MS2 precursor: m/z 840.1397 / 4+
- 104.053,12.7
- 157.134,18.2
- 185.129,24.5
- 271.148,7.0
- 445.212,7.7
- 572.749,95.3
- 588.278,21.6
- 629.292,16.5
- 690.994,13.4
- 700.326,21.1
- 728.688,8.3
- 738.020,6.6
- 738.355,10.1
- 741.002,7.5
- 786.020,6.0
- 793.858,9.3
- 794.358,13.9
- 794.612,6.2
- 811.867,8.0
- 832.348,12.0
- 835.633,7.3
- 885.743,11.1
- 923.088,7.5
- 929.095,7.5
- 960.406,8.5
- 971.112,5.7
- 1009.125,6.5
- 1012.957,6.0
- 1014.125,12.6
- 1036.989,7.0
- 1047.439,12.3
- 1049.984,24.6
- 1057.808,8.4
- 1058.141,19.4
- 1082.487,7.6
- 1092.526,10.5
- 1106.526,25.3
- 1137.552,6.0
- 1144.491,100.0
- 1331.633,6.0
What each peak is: y4 at 588.28, y6 at 832.35, y7 at 960.41, y8 at 1047.44, y9 at 1144.49, y9(2+) at 572.75, y10(2+) at 629.29, y23(3+) at 929.10, y27(4+) at 811.87, b2 at 185.13, b4 at 445.21, b9 at 1137.55, b11 at 1331.63, b23(3+) at 885.74, a2 at 157.13, parent-H2O(4+) at 835.63, immonium M at 104.05
Candidates, best first:
1. LAMEQQWLHGHPHM[Oxidation]HGGHLPSQEDYYSR (confidence 0.90)
Modified residues: oxidation on M14
Formula: C147H209N45O43S2
Calculated mass: 3356.4992 Da
Cleavages seen: 13 of 27
Neutral mass: 3356.530 Da

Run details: The biological source of the sample is Homo sapiens. Sample conditions: strain: U2OS; material: cells; extract: SUMO-modified peptides enriched; method: Q Exactive HF, fractionated; fraction: fraction 5. Proteolysis: trypsin. Peptides were fragmented with HCD.